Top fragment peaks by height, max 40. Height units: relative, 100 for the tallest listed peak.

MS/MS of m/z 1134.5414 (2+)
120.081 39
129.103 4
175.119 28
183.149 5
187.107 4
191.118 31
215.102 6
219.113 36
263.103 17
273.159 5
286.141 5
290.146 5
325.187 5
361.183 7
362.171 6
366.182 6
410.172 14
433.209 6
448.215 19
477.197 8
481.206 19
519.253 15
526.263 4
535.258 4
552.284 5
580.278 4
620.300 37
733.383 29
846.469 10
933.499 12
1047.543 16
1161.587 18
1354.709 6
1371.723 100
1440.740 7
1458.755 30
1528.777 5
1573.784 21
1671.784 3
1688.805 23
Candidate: FFDVDWSPLNNSIITASADR (strong, 90%)
Modified residues: none | Theoretical neutral mass: 2267.0859 Da | Bond coverage: 14 of 19 | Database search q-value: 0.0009 | Neutral mass: 2267.068 Da
Fragment ions:
1371.723 → y13
120.081 → Imm-F
620.300 → y6
1458.755 → y14
733.383 → y7
175.119 → y1
448.215 → y4
1161.587 → y11
263.103 → int(FD)
1047.543 → y10
519.253 → y5
410.172 → b3
933.499 → y9
846.469 → y8
477.197 → int(FDVD)
1440.740 → y14-H2O
361.183 → y3
362.171 → int(FDV)
215.102 → int(DV)
290.146 → y2
325.187 → int(PLN)
187.107 → int(DV-CO)
526.263 → int(PLNNS)

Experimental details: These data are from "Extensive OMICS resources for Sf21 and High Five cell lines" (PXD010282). The study covers Spodoptera frugiperda and Trichoplusia ni. The sample: strain: Sf21; material: cells; extract: tryptic peptides, high pH reversed-phase prefractionated; method: MaxQuant Andromeda peak list, HCD FTMS. Proteolytic enzyme: trypsin. Note that fragments of known charge are reported as if singly charged.